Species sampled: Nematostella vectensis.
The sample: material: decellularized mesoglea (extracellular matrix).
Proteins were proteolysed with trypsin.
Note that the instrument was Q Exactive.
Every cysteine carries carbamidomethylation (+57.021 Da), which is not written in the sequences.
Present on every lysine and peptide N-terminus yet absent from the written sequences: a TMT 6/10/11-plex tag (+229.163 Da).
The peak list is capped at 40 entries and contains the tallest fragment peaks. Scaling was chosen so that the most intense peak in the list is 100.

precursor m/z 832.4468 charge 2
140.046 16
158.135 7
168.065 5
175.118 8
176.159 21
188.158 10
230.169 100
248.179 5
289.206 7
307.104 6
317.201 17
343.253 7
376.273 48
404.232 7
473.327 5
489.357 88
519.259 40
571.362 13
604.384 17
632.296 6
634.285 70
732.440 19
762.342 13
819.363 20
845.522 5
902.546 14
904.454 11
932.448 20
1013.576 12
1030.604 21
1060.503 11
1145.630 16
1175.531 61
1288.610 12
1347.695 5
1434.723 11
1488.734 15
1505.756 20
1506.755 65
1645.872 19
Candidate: SSDDQGIQDLK
Conf.: 0.99
Theoretical neutral mass: 1662.8830 Da | Precursor error: -2.4 ppm | Intensity explained: 73% | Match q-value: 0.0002 | Protein: Death domain-containing protein (NEMVEDRAFT_v1g239513, A7RN40) | Position in protein: 865-875 | Protein's organism: Nematostella vectensis
Ions assigned: 230.17 [whole tag], 289.21 [a1], 317.20 [b1], 376.27 [y1], 404.23 [b2], 489.36 [y2], 519.26 [b3], 604.38 [y3], 634.29 [b4], 732.44 [y4], 762.34 [b5], 819.36 [b6], 845.52 [y5], 902.55 [y6], 904.45 [a7], 932.45 [b7], 1013.58 [y7-NH3], 1030.60 [y7], 1060.50 [b8], 1145.63 [y8], 1175.53 [b9], 1288.61 [b10], 1347.70 [y10]